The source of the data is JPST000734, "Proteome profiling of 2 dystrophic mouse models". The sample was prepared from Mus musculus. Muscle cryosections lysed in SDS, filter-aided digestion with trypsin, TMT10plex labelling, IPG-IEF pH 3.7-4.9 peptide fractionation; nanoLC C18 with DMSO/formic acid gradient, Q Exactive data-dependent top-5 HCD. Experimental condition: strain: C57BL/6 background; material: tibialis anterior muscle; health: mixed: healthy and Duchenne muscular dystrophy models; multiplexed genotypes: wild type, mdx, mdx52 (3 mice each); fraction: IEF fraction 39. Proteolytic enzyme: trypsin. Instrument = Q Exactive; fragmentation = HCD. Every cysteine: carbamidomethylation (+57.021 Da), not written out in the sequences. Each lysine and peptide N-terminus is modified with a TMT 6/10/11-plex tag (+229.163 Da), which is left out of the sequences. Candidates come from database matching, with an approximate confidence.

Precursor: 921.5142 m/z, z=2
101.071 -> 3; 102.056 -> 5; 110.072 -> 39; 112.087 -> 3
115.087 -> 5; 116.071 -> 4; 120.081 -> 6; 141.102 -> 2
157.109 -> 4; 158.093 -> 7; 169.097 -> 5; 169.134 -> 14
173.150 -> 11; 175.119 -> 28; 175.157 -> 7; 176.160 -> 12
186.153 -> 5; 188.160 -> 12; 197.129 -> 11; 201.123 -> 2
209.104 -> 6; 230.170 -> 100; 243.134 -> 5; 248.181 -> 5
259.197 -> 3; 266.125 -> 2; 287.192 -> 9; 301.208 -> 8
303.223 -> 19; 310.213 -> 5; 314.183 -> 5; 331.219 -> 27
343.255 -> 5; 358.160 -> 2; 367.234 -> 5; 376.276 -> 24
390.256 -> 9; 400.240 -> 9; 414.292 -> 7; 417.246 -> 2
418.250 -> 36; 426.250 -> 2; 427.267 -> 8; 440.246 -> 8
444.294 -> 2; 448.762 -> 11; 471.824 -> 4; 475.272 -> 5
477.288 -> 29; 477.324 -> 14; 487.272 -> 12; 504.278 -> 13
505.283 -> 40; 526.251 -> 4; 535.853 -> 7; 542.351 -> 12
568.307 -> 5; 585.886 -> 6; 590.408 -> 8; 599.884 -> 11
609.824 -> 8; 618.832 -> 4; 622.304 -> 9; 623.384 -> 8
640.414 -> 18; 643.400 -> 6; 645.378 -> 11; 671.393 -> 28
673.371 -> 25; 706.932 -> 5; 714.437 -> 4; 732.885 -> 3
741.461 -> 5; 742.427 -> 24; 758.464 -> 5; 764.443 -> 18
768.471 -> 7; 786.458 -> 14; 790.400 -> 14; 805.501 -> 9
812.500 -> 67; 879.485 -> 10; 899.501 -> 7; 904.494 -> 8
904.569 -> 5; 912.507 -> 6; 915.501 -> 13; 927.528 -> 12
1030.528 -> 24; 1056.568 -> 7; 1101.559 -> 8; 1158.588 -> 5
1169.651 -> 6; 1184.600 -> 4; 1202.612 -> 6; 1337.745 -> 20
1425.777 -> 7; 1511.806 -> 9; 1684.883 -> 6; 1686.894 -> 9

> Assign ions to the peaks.
| m/z | ion |
|---|---|
| 175.119 | y1 |
| 444.294 | y4 |
| 640.414 | y6 |
| 741.461 | y7 |
| 812.500 | y8 |
| 927.528 | y9 |
| 1056.568 | y10 |
| 1169.651 | y11 |
| 1337.745 | y13 |
| 331.219 | b1 |
| 418.250 | b2 |
| 505.283 | b3 |
| 673.371 | b5 |
| 786.458 | b6 |
| 915.501 | b7 |
| 1030.528 | b8 |
| 1101.559 | b9 |
| 1202.612 | b10 |
| 1511.806 | b13 |
| 157.109 | y1-H2O |
| 158.093 | y1-NH3 |
| 314.183 | y3-NH3 |
| 427.267 | y4-NH3 |
| 623.384 | y6-NH3 |
| 400.240 | b2-H2O |
| 487.272 | b3-H2O |
| 1184.600 | b10-H2O |
| 303.223 | a1 |
| 390.256 | a2 |
| 477.288 | a3 |
| 645.378 | a5 |
| 758.464 | a6 |
| 912.507 | parent-H2O 2+ |
| 141.102 | int PA-CO |
| 169.097 | int PA |
| 169.134 | int PV-CO |
| 197.129 | int PV |
| 243.134 | int LE |
| 310.213 | int PVL |
| 358.160 | int LED |
| 367.234 | int PVLG |
| 526.251 | int PALED |
| 102.056 | imm. E |
| 112.087 | imm. R-NH3 |
| 230.170 | tag ion |

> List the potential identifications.
TSSPALEDATPVLGVR
ID confidence: 99%

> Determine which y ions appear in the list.
y1, y4, y6, y7, y8, y9, y10, y11 and y13.